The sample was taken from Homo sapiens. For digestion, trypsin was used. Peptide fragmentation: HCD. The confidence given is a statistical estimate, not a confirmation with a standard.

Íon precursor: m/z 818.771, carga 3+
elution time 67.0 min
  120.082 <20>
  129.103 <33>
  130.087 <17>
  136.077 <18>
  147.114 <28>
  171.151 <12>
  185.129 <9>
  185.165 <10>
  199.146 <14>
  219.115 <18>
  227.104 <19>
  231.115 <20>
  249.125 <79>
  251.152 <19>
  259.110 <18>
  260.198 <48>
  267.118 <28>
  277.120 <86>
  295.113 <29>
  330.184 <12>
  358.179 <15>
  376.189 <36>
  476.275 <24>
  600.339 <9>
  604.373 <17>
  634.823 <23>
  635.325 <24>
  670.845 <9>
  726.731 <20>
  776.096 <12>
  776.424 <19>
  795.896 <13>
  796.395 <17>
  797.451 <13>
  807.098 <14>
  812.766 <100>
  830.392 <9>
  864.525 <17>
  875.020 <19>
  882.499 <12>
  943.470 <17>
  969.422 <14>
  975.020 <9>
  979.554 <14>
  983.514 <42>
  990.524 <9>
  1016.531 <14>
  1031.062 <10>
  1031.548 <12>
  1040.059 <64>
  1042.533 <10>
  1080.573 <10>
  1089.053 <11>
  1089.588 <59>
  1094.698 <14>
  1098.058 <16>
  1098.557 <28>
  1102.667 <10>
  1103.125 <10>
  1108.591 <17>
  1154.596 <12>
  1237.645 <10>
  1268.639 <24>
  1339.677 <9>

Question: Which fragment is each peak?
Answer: {"y1 +K": 147.114, "y2 +L": 260.198, "y4 +SE": 476.275, "y5 +K": 604.373, "y7 +FI": 864.525, "y8 +D": 979.554, "y9 +E": 1108.591, "y10 +E": 1237.645, "y16(2+)": 983.514, "y17(2+) +I": 1040.059, "y18(2+) +V": 1089.588, "y18(3+)": 726.731, "b2 +EF": 277.120, "b3 +V": 376.189, "b13(2+)": 795.896, "b18(2+)": 1098.058, "b19(2+) +L": 1154.596, "y1-18": 129.103, "y1-17": 130.087, "y17-18(2+)": 1031.062, "y17-17(2+)": 1031.548, "b2-18": 259.110, "b3-18": 358.179, "b18-18(2+)": 1089.053, "a2": 249.125, "parent-18(3+)": 812.766, "F immonium": 120.082, "b13(2+) M+1": 796.395, "b18(2+) M+1": 1098.557}

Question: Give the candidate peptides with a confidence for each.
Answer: EFVISDRKELEEDFIKSELK, probability 99%